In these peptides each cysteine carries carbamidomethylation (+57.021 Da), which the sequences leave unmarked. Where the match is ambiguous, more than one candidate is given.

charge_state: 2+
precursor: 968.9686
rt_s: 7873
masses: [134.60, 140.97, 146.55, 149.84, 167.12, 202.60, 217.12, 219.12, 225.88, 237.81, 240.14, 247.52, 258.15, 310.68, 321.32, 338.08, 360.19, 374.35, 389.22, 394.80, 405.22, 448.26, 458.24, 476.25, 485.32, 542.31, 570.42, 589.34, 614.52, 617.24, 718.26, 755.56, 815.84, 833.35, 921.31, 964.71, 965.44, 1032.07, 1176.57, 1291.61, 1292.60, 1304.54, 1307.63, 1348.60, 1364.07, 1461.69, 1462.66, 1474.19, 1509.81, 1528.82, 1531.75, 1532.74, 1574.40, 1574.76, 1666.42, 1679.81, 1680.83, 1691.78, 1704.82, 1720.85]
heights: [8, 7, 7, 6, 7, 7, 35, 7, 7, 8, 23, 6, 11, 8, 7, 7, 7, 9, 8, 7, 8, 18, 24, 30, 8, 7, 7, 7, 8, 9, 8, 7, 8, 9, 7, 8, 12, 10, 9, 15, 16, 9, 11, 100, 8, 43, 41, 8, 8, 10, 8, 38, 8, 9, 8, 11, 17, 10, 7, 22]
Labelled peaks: [(217.12, "y2"), (219.12, "internal FA"), (240.14, "b3-H2O"), (258.15, "b3"), (389.22, "internal FAIG"), (405.22, "b4"), (448.26, "a5"), (458.24, "b5-H2O"), (476.25, "b5"), (589.34, "b6"), (1176.57, "y10"), (1348.60, "y12"), (1461.69, "y13"), (1532.74, "y14"), (1679.81, "y15"), (1680.83, "y15 M+1")]
Sequence: GSIFAIGDCTFHPGLFPT
P(correct): 0.85
Chemical formula: C90H129N21O25S
Monoisotopic mass: 1935.9189 Da
Mass error: +1.9 ppm
Explained intensity: 48%
Backbone bonds with an ion: 6 of 17
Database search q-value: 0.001
From protein: External NADH-ubiquinone oxidoreductase 1, mitochondrial (NDE1, P40215)
Residues: 418-435
Organism: Saccharomyces cerevisiae
Measured neutral mass: 1935.923 Da

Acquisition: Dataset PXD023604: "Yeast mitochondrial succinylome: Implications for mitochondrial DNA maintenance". Organism: Saccharomyces cerevisiae. Mitoplast proteins acetone-precipitated, reduced, alkylated, trypsin-digested, oxidised with H2O2, C18 SPE; 5% kept for protein background, 95% enriched with anti-succinyllysine antibody resin; LC-MS/MS on LTQ Orbitrap Elite. The peptides result from digestion with trypsin. Fragment spectra were generated by HCD and measured on LTQ Orbitrap Elite.